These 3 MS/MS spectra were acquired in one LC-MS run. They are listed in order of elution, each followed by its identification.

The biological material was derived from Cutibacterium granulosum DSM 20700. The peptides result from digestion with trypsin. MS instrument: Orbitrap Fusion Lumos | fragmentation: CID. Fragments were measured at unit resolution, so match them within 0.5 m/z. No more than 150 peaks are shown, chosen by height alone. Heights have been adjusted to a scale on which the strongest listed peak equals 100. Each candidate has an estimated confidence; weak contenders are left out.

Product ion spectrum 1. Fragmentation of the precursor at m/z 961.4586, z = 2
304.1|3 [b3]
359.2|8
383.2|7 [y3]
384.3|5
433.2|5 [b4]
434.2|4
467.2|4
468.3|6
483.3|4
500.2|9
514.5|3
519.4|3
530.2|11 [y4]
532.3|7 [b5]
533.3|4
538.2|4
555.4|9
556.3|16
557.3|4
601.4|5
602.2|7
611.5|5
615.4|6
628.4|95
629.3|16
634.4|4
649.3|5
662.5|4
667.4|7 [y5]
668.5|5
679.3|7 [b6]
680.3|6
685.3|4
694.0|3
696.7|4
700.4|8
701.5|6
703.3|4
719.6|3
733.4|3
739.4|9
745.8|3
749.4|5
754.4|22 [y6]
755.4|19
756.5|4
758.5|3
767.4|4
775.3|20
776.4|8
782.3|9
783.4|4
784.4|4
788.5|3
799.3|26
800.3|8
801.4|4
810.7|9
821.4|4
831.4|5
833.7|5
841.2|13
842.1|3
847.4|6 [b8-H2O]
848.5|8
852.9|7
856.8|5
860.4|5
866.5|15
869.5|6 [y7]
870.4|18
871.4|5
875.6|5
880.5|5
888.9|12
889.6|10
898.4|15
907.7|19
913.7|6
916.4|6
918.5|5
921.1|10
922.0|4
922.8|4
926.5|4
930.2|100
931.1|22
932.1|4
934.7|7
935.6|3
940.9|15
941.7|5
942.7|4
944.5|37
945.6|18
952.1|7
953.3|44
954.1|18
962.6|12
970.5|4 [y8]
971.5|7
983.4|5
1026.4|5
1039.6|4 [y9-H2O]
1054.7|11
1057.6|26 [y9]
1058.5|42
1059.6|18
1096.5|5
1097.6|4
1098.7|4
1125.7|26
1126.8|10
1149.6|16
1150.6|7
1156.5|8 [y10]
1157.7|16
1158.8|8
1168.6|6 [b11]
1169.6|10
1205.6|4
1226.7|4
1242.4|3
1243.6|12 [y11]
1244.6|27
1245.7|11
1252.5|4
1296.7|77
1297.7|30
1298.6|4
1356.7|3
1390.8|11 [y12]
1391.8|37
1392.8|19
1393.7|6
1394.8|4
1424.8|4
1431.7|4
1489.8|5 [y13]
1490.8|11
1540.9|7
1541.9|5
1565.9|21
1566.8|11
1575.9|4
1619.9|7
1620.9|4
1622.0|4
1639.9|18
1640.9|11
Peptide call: M(+15.99)GVEVFSVSTDSHFVHK (0.90)
PTMs: oxidation on M1
Calculated mass: 1920.9040 Da
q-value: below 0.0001
Neutral mass: 1920.903 Da

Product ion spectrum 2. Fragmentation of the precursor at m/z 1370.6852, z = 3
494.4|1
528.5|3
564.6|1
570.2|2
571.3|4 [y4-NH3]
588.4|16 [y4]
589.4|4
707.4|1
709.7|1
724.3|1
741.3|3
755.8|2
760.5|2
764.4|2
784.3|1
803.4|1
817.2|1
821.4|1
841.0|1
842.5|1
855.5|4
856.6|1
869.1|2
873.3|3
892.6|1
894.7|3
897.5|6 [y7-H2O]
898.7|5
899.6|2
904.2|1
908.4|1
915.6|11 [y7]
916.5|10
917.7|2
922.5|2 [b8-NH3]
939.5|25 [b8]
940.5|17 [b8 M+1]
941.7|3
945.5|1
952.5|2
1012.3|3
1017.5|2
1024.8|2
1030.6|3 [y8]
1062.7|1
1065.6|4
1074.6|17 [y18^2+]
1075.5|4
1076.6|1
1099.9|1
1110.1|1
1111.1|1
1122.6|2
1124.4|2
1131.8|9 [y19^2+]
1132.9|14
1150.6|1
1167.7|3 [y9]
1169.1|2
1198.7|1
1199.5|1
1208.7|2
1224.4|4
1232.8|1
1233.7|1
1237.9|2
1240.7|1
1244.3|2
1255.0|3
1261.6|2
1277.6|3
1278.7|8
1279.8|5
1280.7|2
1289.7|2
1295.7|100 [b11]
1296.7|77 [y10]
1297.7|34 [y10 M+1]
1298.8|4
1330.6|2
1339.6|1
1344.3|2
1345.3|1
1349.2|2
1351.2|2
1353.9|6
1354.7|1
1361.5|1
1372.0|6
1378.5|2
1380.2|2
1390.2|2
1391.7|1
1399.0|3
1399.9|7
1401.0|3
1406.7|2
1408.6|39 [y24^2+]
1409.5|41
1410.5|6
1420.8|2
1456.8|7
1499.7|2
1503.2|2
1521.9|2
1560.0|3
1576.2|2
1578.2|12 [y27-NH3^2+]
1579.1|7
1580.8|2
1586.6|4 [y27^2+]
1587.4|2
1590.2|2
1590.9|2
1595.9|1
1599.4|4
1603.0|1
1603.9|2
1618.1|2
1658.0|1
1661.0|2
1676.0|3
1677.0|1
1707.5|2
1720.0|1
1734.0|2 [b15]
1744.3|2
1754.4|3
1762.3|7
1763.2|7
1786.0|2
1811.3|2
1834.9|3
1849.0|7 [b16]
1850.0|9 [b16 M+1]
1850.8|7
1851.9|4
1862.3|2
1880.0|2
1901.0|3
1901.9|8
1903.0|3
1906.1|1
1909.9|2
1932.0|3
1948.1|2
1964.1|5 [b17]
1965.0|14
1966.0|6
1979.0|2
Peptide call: RHLQAMSDQLDPELVDDLLNAPQLTEHDLVDQERR (0.90)
PTMs: none
Calculated mass: 4109.0236 Da
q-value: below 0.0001
Neutral mass: 4109.034 Da

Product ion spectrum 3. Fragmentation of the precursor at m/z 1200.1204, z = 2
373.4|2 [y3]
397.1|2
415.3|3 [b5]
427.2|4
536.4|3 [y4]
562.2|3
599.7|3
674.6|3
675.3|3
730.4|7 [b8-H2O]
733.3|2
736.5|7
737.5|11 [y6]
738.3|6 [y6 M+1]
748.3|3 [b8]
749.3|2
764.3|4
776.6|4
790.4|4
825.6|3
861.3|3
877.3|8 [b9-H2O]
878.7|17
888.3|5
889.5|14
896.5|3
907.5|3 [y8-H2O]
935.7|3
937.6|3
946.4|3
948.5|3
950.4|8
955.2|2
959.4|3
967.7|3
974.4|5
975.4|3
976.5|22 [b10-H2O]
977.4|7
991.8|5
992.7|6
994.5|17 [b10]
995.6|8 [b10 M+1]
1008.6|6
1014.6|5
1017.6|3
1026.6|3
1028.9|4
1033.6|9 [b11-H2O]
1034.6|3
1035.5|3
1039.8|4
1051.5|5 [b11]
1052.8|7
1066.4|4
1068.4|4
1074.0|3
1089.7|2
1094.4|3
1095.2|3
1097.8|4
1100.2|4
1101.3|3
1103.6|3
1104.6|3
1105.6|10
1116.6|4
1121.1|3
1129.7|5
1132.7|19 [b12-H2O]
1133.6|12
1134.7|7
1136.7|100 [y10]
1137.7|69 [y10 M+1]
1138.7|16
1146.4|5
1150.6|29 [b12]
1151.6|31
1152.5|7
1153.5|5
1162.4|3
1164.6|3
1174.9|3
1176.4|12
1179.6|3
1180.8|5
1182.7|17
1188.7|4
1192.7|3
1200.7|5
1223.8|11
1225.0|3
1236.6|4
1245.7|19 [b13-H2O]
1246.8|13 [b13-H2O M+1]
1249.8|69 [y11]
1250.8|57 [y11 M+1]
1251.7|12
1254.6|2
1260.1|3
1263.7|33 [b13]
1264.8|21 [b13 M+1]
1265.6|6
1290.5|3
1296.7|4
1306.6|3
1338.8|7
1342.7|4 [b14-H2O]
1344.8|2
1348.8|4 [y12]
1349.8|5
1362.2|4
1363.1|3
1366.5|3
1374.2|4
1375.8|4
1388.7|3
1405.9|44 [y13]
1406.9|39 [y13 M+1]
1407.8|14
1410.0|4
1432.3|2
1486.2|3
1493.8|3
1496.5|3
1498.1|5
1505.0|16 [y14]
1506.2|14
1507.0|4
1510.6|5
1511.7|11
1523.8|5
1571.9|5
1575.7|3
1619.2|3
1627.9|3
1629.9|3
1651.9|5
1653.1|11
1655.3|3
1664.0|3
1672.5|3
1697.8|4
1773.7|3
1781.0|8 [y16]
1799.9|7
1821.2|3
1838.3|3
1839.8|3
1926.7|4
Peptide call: SAAGQFGEFVGVLPNTSSNYLIK (0.99)
PTMs: none
Calculated mass: 2398.2169 Da
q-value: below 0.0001
Neutral mass: 2398.226 Da